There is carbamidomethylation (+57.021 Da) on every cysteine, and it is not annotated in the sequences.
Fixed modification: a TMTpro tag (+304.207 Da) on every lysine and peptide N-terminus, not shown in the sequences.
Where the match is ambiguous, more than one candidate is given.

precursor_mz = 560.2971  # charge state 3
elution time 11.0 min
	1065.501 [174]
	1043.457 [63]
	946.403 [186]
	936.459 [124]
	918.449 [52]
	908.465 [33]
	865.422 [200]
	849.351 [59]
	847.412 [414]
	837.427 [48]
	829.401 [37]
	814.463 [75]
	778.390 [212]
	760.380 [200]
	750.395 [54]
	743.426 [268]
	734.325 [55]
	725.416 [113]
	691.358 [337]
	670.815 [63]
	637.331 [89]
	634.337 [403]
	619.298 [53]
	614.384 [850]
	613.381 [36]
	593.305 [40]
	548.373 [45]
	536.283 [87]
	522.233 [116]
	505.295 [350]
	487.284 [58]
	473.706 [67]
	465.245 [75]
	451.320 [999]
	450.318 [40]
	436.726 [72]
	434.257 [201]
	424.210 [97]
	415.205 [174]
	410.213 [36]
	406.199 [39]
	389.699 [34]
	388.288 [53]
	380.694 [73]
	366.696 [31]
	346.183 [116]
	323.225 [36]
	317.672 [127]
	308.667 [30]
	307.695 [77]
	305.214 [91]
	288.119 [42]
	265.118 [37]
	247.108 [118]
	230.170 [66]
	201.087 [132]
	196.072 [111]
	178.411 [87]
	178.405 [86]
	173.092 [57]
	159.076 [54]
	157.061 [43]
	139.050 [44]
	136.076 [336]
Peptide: EAEGSSAEYK
Probability correct: 99%
Alternatives: none in contention
Modifications: only the fixed ones; Molecular formula: C60[13C]14H117N13[15N]4O26; Calculated monoisotopic mass: 1677.8707 Da; Mass error: -0.7 ppm; Share of listed intensity explained: 69%; Cleavages seen: 9 of 9; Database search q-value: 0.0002; Protein: Nuclear autoantigenic sperm protein (NASP, P49321); Position in protein: 627-636; Taxon: Homo sapiens; Measured neutral mass: 1677.869 Da; Order not shown by the fragments: none
Annotation: 451.320 is y1; 614.384 is y2; 847.412 is b6-H2O; 634.337 is b3; 505.295 is b2; 691.358 is b4; 136.076 is imm. Y; 743.426 is y3; 778.390 is b5; 434.257 is b1; 865.422 is b6; 760.380 is b5-H2O; 1065.501 is b8; 201.087 is internal AE; 936.459 is b7; 725.416 is y3-H2O; 305.214 is cleaved tag; 307.695 is y2^2+; 814.463 is y4; 487.284 is b2-H2O; 173.092 is internal AE-CO; 750.395 is a5; 159.076 is internal SA; 918.449 is b7-H2O; 837.427 is a6; 288.119 is internal SAE; 908.465 is a7

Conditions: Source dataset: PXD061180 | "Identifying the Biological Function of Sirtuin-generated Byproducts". The sample was prepared from Homo sapiens. The sample: strain: HCT116; material: cell lysate; extract: soluble fraction after 48-58 °C heat gradient; multiplexed treatments: water control, O-acetyl-ADP-ribose, ADP-ribose, nicotinamide, NAD, AMP (1 mM each). Digestion of the proteins employed trypsin. The measurements used Orbitrap Fusion Lumos as the mass spectrometer and HCD for fragmentation.